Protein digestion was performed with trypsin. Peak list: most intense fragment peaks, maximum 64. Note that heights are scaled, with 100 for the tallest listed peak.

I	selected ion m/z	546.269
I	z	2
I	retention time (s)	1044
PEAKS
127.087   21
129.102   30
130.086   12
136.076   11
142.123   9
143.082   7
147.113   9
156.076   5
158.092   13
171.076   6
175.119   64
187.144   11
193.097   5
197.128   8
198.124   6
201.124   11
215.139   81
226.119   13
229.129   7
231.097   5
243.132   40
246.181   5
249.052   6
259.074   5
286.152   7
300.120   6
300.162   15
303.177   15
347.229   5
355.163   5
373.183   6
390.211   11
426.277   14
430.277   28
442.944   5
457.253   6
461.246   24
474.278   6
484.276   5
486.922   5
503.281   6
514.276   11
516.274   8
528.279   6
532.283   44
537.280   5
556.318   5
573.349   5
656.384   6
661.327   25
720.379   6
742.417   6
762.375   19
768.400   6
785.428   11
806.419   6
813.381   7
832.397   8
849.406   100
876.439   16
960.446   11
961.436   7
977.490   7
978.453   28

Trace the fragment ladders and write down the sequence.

Precursor m/z 546.269 at 2+ works out to 1090.523 Da neutral mass.

y series, C-terminal residue first, counted from water plus a proton (19.018):
y1 175.119: +156.101 = R
y2 303.177: +128.058 = Q
y3 390.211: +87.034 = S
y4 461.246: +71.035 = A
y5 532.283: +71.037 = A
y6 661.327: +129.044 = E
y7 762.375: +101.048 = T
y8 849.406: +87.031 = S
y9 978.453: +129.047 = E
Delta (MH+ - last y): 113.08 = L/I

For the matched peptide, IESTEAASQR, the calculated mass is 1090.525 Da. Note that the steps do not separate L from I.

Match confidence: 99%
Peaks accounted for: 849.41 (y_8), 215.14 (a_2), 175.12 (y_1), 532.28 (y_5), 243.13 (b_2), 978.45 (y_9), 661.33 (y_6), 461.25 (y_4), 762.38 (y_7), 303.18 (y_2), 158.09 (y_1-NH3), 960.45 (y_9-H2O), 514.28 (y_5-H2O), 390.21 (y_3), 286.15 (y_2-NH3), 143.08 (int(AA)), 373.18 (y_3-NH3), 231.10 (int(TE))